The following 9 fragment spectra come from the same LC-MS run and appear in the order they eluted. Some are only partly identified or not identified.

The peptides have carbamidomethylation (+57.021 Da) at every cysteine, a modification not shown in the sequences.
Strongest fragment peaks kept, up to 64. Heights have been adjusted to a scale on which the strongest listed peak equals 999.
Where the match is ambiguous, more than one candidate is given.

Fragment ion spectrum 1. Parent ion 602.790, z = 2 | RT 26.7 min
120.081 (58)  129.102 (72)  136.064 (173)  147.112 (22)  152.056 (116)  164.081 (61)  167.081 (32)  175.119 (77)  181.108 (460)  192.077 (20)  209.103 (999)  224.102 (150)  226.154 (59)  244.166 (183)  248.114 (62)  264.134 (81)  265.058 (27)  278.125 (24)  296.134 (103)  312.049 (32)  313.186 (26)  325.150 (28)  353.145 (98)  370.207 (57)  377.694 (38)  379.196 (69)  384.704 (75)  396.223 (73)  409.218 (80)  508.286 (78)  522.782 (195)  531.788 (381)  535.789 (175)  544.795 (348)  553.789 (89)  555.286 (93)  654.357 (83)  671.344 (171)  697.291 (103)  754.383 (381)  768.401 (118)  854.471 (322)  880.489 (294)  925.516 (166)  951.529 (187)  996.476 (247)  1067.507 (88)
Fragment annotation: y1 +K 147.11; y2 +P 244.17; y6 697.29; y9 +SLV 996.48; y10 +A 1067.51; b2 +HA 209.10; b3 +S 296.13; b4 +L 409.22; b5 +V 508.29; y1-H2O 129.10; y2-H2O 226.15; y3-H3PO4 313.19; b3-H2O 278.13; a2 181.11
Likeliest peptide: HASLVGQTS[Phospho]PK
Estimated probability: 85%
Close rivals: HASLVGQT[Phospho]SPK, probability 10%
The peaks do not settle the modification site.
Formula: C48H82N15O19P | Protein: Nucleolar protein 58 (NOP58, Q9Y2X3) | Termini: one end was not made by the enzyme | Order taken from the database: G6-S9

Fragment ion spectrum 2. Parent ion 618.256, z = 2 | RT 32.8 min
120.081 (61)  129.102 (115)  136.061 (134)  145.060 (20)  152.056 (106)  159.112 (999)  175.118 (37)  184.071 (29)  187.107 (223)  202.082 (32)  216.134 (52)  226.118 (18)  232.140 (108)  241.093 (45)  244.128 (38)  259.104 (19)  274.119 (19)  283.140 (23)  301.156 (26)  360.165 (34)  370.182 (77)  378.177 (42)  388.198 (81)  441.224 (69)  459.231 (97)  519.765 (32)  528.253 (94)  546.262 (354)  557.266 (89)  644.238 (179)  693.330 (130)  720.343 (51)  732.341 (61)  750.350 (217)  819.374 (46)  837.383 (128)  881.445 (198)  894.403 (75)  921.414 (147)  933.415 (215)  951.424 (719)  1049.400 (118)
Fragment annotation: y1 +R 175.12; y6 644.24; b2 +GS 145.06; b3 +G 202.08; b11 894.40; y4-H3PO4 388.20; y6-H3PO4 546.26; b3-H2O 184.07
Likeliest peptide: GSGYGGLTGGSS[Phospho]R
Estimated probability: 45%
Close rivals: GSGYGGLTGGS[Phospho]SR, probability 45%; GSGYGGLT[Phospho]GGSSR, probability 5%
The peaks do not settle the modification site.
Protein: CLIP-associating protein 1 (CLASP1, Q7Z460)

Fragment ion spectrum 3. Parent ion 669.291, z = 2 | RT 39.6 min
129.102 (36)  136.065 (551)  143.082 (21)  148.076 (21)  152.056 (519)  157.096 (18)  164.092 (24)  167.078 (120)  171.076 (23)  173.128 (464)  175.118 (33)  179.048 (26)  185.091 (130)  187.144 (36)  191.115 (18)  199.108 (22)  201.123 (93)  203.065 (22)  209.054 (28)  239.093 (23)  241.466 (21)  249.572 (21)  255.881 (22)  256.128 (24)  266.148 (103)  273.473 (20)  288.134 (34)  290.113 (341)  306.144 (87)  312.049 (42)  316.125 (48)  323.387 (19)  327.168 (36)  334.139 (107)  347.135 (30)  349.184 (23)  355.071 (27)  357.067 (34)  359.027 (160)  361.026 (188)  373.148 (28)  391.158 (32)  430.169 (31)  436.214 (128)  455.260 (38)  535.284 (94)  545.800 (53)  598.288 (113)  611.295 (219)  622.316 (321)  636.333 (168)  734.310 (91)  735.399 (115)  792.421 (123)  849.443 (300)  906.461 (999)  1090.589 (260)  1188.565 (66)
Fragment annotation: y1 +R 175.12; y3 +SS 349.18; y4 +S 436.21; y5 +V 535.28; y6 +S 622.32; y7 +L 735.40; y8 +G 792.42; y9 +G 849.44; y10 +G 906.46; b2-H3PO4 171.08; b3-H3PO4 334.14; b4-H3PO4 391.16
Likeliest peptide: S[Phospho]TYGGGLSVSSSR
Estimated probability: 65%
Close rivals: ST[Phospho]YGGGLSVSSSR, probability 30%
The peaks do not settle the modification site.
Protein: Keratin, type I cytoskeletal 14 (KRT14, P02533)

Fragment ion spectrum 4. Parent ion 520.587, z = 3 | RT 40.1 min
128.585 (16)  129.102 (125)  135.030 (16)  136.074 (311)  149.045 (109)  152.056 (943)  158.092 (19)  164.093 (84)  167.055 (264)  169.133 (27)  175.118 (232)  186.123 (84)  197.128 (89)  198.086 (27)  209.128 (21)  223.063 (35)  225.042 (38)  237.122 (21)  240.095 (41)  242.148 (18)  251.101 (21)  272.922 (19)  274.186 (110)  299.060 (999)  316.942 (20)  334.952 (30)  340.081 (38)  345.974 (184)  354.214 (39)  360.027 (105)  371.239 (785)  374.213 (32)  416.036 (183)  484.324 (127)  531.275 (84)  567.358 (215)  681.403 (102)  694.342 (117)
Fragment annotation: y1 +R 175.12; y2 +V 274.19; y3 +P 371.24; y3++ 186.12; y4 +L 484.32; b5 531.28; b6 +Y 694.34; y1-NH3 158.09; y3-NH3 354.21; y5-H3PO4 567.36; y6-H3PO4 681.40; imm Y 136.07
Likeliest peptide: KLSDSYSNT[Phospho]LPVR
Estimated probability: 90%
Close rivals: KLSDSYS[Phospho]NTLPVR, probability 5%
The peaks do not settle the modification site.
Formula: C64H107N18O25P | Protein: BAR/IMD domain-containing adapter protein 2 (BAIAP2, Q9UQB8) | Termini: one end was not made by the enzyme | Order taken from the database: K1-S5, S7-T9

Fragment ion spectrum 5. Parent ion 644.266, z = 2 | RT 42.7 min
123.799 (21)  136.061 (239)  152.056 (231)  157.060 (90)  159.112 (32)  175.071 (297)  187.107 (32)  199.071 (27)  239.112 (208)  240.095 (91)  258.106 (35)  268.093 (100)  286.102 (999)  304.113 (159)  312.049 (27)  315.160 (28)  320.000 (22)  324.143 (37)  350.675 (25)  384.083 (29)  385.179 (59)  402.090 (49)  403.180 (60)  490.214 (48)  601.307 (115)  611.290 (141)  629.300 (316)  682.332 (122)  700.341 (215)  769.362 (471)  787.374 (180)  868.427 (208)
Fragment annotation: y3 +ESS[Phospho] 402.09; b2 +HT 239.11; b6 629.30; b6++ 315.16; b7 +A 700.34; b7++ 350.68; b8 +S 787.37; y2-H3PO4 175.07; y3-H3PO4 304.11; y3-H2O 384.08; y4-H3PO4 403.18; y5-H3PO4 490.21; b6-H2O 611.29; b7-H2O 682.33; b8-H2O 769.36; b8-H2O++ 385.18; b9-H2O 868.43; a6 601.31; internal SV-CO 159.11; internal SV 187.11
Likeliest peptide: HTFSGVASVESS[Phospho]
Estimated probability: 90%
Close rivals: HTFSGVASVES[Phospho]S, probability 10%
The peaks do not settle the modification site.
Formula: C51H79N14O23P | Protein: Alpha-2-HS-glycoprotein (AHSG, P12763) | Termini: one end was not made by the enzyme | Order taken from the database: H1-T2, F3-V6, E10-S12

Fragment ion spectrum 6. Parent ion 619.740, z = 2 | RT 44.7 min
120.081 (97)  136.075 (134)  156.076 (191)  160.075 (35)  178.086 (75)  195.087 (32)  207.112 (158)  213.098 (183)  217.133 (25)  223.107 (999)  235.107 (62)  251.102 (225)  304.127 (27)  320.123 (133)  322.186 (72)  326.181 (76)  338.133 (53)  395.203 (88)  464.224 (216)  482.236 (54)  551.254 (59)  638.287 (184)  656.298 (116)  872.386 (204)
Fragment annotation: y1 +H 156.08; y2 +G 213.10; y3 +I 326.18; b2 +SY 251.10; b3 +S 338.13; y2-H2O 195.09; y4-H3PO4 395.20; y5-H3PO4 482.24; y7-H3PO4 656.30; b3-H2O 320.12; a2 223.11; internal SF-CO 207.11; internal SF 235.11; imm F 120.08; imm Y 136.08
Likeliest peptide: SYSFSSSS[Phospho]IGH
Estimated probability: 80%
Close rivals: SYSFSSS[Phospho]SIGH, probability 15%
The peaks do not settle the modification site.
Protein: Desmoplakin (DSP, P15924)

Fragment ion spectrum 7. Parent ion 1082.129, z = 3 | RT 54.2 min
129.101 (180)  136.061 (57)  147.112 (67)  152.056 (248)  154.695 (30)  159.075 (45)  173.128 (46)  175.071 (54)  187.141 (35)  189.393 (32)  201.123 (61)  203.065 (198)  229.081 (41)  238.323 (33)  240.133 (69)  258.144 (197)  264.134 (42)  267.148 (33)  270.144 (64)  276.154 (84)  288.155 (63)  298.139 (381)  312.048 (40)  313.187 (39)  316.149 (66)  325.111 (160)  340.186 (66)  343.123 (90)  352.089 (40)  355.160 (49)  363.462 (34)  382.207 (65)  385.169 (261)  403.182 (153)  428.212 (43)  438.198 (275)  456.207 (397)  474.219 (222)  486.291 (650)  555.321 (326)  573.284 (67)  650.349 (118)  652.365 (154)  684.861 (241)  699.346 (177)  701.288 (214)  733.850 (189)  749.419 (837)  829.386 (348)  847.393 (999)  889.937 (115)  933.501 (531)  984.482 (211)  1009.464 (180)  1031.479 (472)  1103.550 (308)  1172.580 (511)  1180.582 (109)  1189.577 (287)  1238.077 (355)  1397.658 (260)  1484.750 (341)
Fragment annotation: y1 +K 147.11; y2 +E 276.15; y4 +PL 486.29; y7 +PPS[Phospho] 847.39; y9 +PS 1031.48; b2 +DS 203.07; b3 +I 316.15; b4 +S 403.18; b5 +A 474.22; b6 +V 573.28; b11 1103.55; y1-H2O 129.10; y2-H2O 258.14; y6-H3PO4 652.37; y7-H3PO4 749.42; y7-H2O 829.39; y9-H3PO4 933.50; y13-H3PO4 1397.66; y13-H3PO4++ 699.35; b3-H2O 298.14; b4-H2O 385.17; b5-H2O 456.21; b12-H3PO4 1172.58; b15-H3PO4 1484.75; a2 175.07; a3 288.16; internal SA 159.08; internal SI-CO 173.13; internal SI 201.12; internal PSK 313.19; internal PLE 340.19; internal S[Phospho]PS 352.09; internal PPS[Phospho]PLE 701.29
Likeliest peptide: DSISAVSSEKVS[Phospho]PSKS[Phospho]PSLS[Phospho]PSPPS[Phospho]PLEK
Estimated probability: 65%
Close rivals: DSISAVSSEKVSPS[Phospho]KS[Phospho]PSLS[Phospho]PSPPS[Phospho]PLEK, probability 10%; DSISAVSSEKVS[Phospho]PSKS[Phospho]PS[Phospho]LSPSPPS[Phospho]PLEK, probability 10%; DSISAVSSEKVS[Phospho]PS[Phospho]KSPSLS[Phospho]PSPPS[Phospho]PLEK, probability 10%
The peaks do not settle the modification site.
Protein: Microtubule-associated protein 1B (MAP1B, P46821)

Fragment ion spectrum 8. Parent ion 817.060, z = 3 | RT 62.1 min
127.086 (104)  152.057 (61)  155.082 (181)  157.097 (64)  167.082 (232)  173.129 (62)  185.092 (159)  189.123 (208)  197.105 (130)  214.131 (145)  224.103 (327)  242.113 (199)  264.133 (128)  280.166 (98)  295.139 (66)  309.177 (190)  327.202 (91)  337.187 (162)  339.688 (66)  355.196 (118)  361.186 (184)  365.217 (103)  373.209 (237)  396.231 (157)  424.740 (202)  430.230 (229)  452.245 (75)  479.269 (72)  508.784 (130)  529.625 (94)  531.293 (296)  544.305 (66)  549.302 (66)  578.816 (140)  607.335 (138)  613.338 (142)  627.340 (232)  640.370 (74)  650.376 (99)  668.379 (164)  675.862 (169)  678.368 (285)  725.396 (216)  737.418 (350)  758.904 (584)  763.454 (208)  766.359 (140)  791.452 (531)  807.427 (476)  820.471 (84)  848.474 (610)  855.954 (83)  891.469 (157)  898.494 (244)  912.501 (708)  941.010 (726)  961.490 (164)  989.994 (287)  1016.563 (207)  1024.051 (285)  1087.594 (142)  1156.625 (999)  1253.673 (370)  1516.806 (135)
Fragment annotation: no ion series assigned
Likeliest peptide: no reliable match

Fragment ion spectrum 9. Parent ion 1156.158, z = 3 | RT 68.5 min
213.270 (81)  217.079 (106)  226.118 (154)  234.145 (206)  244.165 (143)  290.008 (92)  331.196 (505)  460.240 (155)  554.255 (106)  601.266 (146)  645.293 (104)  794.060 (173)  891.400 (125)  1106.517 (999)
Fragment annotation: y2 +PK 244.17; y4 +SE 460.24; y9 1106.52; b2 +SE 217.08; b6-H2O 645.29; internal PQ 226.12
Likeliest peptide: SEGFELY[Phospho]NNSTQN[Deamidated]GSPESPQLPWAEYSEPK
Estimated probability: 35%
Close rivals: SEGFELY[Phospho]N[Deamidated]NSTQNGSPESPQLPWAEYSEPK, probability 5%; SEGFELY[Phospho]NN[Deamidated]STQNGSPESPQLPWAEYSEPK, probability 5%

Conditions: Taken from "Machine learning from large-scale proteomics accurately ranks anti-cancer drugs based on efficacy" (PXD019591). The biological source of the sample is Homo sapiens. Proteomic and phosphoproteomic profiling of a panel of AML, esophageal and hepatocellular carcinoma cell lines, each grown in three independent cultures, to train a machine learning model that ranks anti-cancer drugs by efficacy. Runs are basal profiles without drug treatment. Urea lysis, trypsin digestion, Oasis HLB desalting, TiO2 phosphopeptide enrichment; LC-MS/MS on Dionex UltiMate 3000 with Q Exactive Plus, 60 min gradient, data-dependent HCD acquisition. Recorded for this sample: material: cancer cell line. The protein sample was treated with trypsin for digestion. Mass spectrometer: Q Exactive Plus.